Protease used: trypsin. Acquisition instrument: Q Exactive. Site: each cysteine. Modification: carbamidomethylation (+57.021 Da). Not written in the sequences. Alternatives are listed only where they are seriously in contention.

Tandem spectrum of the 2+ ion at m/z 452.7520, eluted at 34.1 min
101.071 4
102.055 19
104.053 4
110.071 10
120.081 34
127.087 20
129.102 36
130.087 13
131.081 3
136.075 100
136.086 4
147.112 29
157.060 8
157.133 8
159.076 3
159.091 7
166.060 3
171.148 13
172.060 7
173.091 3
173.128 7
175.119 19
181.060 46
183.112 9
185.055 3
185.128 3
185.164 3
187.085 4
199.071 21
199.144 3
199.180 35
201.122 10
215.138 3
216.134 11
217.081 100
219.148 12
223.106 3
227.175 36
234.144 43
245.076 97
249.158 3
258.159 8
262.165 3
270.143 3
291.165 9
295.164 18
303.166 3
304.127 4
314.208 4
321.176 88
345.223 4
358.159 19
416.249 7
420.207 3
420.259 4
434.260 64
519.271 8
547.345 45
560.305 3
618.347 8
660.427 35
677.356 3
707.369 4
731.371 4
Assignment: DELIISSK (confidence 0.99)
Molecular formula: C39H69N9O15
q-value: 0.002
Order not fixed by the main ion series: D1-E2
Ions assigned: 102.055: imm(E) | 129.102: y1-H2O | 130.087: y1-NH3 | 147.112: y1 | 173.128: internal IS-CO | 183.112: internal IS-H2O | 199.180: internal LI-CO | 201.122: internal IS | 216.134: y2-H2O | 217.081: a2 | 227.175: internal LI | 234.144: y2 | 245.076: b2 | 303.166: y3-H2O | 314.208: internal IIS | 321.176: y3 | 358.159: b3 | 416.249: y4-H2O | 434.260: y4 | 547.345: y5 | 660.427: y6